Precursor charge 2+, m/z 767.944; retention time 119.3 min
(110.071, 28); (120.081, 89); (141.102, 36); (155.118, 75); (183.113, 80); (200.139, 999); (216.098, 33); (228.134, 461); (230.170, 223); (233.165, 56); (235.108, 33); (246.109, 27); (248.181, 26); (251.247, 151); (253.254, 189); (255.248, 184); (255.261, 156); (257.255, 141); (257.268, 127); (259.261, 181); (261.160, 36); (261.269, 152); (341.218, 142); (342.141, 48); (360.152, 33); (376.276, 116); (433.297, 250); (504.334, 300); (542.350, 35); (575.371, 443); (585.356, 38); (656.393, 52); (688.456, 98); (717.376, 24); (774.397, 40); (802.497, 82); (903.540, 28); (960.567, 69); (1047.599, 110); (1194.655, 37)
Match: NILFSGTNIAAGK[TMT6plex] - 0.99
Modifications: a TMT 6/10/11-plex tag on K13
Formula: C66[13C]4H116N17[15N]O20
Theoretical neutral mass: 1533.8718 Da
Share of listed intensity explained: 67%
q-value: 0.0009
Observed mass: 1533.873 Da
Marked peaks:
mz,ion
200.139,a2
228.134,b2
575.371,y4
504.334,y3
433.297,y2
230.170,tag ion
341.218,b3
376.276,y1
1047.599,y9
688.456,y5
120.081,immonium F
802.497,y6
960.567,y8
233.165,int. LF-CO
261.160,int. LF
216.098,int. TN
360.152,int. SGTN
235.108,int. FS
903.540,y7
246.109,int. SGT

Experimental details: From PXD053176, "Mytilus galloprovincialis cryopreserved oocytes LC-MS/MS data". Species: Mytilus galloprovincialis. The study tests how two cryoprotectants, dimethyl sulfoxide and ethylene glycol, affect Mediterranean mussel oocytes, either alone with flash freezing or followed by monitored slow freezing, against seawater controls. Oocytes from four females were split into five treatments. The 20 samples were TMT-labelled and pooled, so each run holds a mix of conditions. Protein extraction, acetone precipitation, TCEP reduction, iodoacetamide alkylation, trypsin digestion, TMT10plex labelling, multiplexing and pre-fractionation into 8 fractions; LC-ESI-MS/MS on an LTQ Orbitrap Elite. Conditions of this sample: material: oocytes; multiplexed conditions: seawater control, DMSO 1.5 M, ethylene glycol 1.5 M, each cryoprotectant with flash freezing or monitored slow freezing; fraction: 6. Protease used: trypsin. The mass spectrometer used for acquisition was LTQ Orbitrap Elite.